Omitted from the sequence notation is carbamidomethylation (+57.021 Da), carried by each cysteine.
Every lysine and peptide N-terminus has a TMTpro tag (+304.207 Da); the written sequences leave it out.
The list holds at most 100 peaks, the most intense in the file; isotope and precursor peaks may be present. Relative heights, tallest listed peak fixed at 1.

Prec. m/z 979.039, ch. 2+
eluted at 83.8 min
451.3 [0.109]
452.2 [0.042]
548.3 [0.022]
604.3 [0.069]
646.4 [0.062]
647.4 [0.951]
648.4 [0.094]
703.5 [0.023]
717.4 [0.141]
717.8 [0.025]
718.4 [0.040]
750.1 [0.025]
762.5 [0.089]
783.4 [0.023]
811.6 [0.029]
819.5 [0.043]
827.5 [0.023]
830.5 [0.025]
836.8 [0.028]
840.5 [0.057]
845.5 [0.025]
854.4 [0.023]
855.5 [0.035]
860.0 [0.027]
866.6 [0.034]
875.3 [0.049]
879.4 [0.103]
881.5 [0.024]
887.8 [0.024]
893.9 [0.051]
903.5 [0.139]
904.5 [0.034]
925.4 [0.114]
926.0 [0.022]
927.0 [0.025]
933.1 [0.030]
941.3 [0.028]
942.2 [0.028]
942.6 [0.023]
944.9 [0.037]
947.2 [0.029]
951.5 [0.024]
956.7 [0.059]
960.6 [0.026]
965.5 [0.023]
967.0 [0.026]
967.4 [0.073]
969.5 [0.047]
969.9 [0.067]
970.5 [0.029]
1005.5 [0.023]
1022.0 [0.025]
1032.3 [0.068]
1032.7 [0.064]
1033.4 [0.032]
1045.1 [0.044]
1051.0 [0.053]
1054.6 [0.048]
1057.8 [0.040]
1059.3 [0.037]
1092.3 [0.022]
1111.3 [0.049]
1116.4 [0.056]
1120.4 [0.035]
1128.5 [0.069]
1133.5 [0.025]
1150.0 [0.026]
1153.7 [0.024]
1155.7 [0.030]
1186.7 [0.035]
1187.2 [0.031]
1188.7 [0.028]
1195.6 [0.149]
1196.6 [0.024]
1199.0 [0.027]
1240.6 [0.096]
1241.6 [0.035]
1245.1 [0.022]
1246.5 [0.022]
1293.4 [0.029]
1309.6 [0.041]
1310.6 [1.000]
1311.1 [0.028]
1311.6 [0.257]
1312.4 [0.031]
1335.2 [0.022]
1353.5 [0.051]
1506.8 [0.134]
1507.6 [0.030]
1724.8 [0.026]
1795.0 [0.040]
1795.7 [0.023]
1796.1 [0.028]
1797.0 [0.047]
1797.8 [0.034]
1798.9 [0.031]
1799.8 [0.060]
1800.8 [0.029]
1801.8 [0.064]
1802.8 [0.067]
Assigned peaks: 451.3 (y1 +K), 647.4 (y3 +PV), 762.5 (y4 +D), 925.4 (y5 +Y), 1054.6 (y6 +E), 1240.6 (y7 +W), 604.3 (b3 +GNQ), 717.4 (b4 +L), 903.5 (b5 +W), 1195.6 (b7 +EY), 1310.6 (b8 +D), 1506.8 (b10 +PV), 452.2 (y1 M+1), 648.4 (y3 M+1), 904.5 (b5 M+1), 1196.6 (b7 M+1), 1241.6 (y7 M+1), 1507.6 (b10 M+1)
Assignment: GNQLWEYDPVK (very high, 99%)
Modified residues: only the fixed ones
Elemental formula: C78[13C]14H139N17[15N]4O25
Theoretical neutral mass: 1956.0602 Da
Stretches of unproven order: G1-Q3, P9-V10

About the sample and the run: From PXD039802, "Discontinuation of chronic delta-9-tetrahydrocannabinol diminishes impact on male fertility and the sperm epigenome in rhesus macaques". Biological source: Macaca mulatta. Sample conditions: run type: fraction series; material: seminal fluid; mixed conditions: pre-THC, moderate THC, heavy THC and post-discontinuation samples plus pooled reference. Enzyme used for proteolysis: trypsin. Acquisition was done on Orbitrap Fusion. The fragment scans are low resolution (about ±0.5 m/z).